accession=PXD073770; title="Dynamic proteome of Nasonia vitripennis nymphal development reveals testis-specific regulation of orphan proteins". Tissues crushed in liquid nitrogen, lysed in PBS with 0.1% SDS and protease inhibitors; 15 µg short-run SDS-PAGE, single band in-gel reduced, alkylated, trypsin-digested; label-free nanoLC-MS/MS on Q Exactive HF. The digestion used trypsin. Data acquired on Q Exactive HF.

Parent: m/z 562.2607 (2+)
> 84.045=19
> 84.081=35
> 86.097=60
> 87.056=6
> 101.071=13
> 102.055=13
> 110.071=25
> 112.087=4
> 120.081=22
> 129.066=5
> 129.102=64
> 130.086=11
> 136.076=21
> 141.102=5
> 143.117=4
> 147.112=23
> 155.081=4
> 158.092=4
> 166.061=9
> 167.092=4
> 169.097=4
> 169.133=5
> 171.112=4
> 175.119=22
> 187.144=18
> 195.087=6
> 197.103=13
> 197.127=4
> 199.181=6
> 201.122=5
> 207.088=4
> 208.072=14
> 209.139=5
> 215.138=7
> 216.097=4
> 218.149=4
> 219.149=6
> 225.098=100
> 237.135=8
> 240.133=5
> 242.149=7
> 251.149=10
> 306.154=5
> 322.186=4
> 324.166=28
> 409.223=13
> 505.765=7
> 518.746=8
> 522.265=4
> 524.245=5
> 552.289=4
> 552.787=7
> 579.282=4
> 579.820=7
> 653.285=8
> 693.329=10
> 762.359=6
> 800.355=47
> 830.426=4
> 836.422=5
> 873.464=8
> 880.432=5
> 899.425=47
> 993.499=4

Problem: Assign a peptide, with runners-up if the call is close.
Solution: SHVFEDSFR (99%)

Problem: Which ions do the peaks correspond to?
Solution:
* 175.119 = y1
* 322.186 = y2
* 409.223 = y3
* 524.245 = y4
* 653.285 = y5
* 800.355 = y6
* 899.425 = y7
* 518.746 = y8^2
* 225.098 = b2
* 324.166 = b3
* 158.092 = y1-17
* 207.088 = b2-18
* 306.154 = b3-18
* 197.103 = a2
* 209.139 = internal HV-28
* 237.135 = internal HV
* 84.045 = imm E-18
* 102.055 = imm E
* 110.071 = imm H
* 112.087 = imm R-17
* 120.081 = imm F

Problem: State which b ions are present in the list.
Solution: b2 and b3.